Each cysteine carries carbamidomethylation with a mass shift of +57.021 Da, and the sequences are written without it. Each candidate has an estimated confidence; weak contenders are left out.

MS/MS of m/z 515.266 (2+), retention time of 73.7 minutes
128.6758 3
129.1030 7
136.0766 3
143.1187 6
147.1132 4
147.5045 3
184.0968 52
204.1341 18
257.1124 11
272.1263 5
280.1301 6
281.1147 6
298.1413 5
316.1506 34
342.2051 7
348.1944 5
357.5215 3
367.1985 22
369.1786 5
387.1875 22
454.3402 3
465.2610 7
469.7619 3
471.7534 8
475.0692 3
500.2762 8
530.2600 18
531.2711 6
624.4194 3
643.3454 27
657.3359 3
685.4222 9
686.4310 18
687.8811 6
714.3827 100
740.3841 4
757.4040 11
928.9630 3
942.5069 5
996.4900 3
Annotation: y1-H2O at 129.1030 | Imm-Y at 136.0766 | y1 at 147.1132 | y2 at 204.1341 | b2-H2O at 298.1413 | b2 at 316.1506 | int. ALY at 348.1944 | y3 at 367.1985 | b3-H2O at 369.1786 | b3 at 387.1875 | y7²⁺ at 471.7534 | b4 at 500.2762 | y4 at 530.2600 | y5 at 643.3454 | y6 at 714.3827
Likeliest peptide: SK[Succinyl]ALYYGK - 0.90
Elemental formula: C48H72N10O15
Theoretical neutral mass: 1028.5179 Da
Intensity explained: 60%
Organism: Saccharomyces cerevisiae
Measured neutral mass: 1028.517 Da
Cleavage: one end was not made by the enzyme
Order not fixed by the main ion series: none

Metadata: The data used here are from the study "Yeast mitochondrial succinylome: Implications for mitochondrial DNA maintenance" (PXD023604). The origin of the sample is Saccharomyces cerevisiae. Experimental condition: material: mitochondria (mitoplasts); genotype: wild type; extract: anti-succinyllysine enrichment. Proteolysis was carried out with trypsin. Measured on LTQ Orbitrap Elite (HCD).